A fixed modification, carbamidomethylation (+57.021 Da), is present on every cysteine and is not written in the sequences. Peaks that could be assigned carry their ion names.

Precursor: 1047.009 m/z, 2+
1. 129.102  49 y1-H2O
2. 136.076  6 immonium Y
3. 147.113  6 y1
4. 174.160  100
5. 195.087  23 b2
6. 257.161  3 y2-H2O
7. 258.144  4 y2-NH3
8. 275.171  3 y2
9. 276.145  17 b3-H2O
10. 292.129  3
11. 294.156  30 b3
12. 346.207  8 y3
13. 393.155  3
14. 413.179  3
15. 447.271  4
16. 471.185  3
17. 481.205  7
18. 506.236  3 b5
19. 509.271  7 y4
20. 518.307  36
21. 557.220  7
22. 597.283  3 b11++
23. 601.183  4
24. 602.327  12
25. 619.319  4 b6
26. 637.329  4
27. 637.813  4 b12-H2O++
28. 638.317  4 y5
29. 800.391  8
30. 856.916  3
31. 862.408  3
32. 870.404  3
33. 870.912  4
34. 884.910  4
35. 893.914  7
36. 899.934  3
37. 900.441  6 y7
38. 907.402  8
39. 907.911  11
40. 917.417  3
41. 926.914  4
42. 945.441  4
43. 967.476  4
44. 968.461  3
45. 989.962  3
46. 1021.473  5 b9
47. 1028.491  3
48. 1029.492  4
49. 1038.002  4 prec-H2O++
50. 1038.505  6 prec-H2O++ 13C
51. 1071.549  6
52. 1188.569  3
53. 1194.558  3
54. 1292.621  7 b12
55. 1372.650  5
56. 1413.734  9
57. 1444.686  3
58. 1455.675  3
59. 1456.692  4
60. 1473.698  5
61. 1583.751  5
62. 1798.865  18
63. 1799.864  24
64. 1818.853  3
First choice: HGVPDLTWDATVYEYAQK, probability 90%
Modifications: none
Monoisotopic mass: 2091.9902 Da
Intensity explained: 36%
Bonds covered: 12 of 17
From protein: Secreted protein RBT4 (RBT4, Q5AB48)
Protein positions: 226-243

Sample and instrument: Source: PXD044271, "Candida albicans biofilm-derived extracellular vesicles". The sample was obtained from Candida albicans. Experimental condition: strain: SC5314; material: biofilm-derived extracellular vesicles; medium: RPMI 1640 with HEPES; time: 48 h biofilm growth. The digesting enzyme was trypsin. The peptides were measured on Q Exactive HF.